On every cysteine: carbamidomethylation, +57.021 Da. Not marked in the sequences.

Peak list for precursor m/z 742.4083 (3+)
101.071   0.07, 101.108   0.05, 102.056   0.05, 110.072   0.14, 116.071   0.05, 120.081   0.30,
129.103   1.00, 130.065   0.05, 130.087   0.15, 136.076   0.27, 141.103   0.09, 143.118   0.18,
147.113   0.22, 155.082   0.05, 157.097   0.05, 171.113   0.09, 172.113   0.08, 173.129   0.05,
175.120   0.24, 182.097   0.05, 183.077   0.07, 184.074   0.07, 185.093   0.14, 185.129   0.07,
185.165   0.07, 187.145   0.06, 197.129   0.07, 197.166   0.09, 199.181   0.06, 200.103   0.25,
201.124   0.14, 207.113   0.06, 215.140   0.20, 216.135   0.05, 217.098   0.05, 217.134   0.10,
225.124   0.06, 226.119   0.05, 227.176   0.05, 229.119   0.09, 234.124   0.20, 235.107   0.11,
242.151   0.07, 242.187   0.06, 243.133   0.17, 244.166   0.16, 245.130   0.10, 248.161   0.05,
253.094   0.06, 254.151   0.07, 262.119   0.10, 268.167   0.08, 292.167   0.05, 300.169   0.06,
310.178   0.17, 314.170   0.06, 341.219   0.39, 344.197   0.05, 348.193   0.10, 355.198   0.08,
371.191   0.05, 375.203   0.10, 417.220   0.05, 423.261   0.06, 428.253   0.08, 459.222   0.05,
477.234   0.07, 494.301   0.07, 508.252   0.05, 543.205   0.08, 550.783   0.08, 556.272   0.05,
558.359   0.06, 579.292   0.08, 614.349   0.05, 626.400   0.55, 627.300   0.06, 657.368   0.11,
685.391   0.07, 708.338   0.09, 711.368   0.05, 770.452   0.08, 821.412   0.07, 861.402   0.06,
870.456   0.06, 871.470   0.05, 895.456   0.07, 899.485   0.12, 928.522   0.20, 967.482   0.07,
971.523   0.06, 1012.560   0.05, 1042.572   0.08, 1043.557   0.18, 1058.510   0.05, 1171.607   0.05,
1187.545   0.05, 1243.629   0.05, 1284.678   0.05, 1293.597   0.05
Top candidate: KLTSKPSNEDLLEIYALYK
P(correct): 90%
Other candidates: nothing close
Modifications: none
Error: +1.8 ppm
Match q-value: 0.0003
Species: Neurospora crassa
Precursor neutral mass: 2224.203 Da
Peak identities: {"101.108": "a1", "102.056": "imm. E", "129.103": "y1-H2O", "130.087": "y1-NH3", "136.076": "imm. Y", "147.113": "y1", "242.187": "b2", "292.167": "y2-H2O", "310.178": "y2", "423.261": "y3", "494.301": "y4", "550.783": "b10^2", "558.359": "b5", "657.368": "y5", "770.452": "y6", "899.485": "y7", "1012.560": "y8"}

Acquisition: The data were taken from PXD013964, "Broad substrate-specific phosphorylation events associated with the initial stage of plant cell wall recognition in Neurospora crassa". The sample material stems from Neurospora crassa. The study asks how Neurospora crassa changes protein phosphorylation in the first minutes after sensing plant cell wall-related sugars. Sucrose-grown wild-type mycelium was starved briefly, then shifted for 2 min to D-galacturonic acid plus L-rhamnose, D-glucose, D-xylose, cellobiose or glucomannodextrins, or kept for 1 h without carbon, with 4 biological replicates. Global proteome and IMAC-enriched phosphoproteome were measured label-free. Sample conditions: strain: FGSC 2489; genotype: wild type; medium: Vogel's salts, pre-grown on 2% sucrose; treatment: cellobiose; dose: 0.5%; time: 2 minute. Enzymatic digestion was performed using trypsin. Measured on Q Exactive.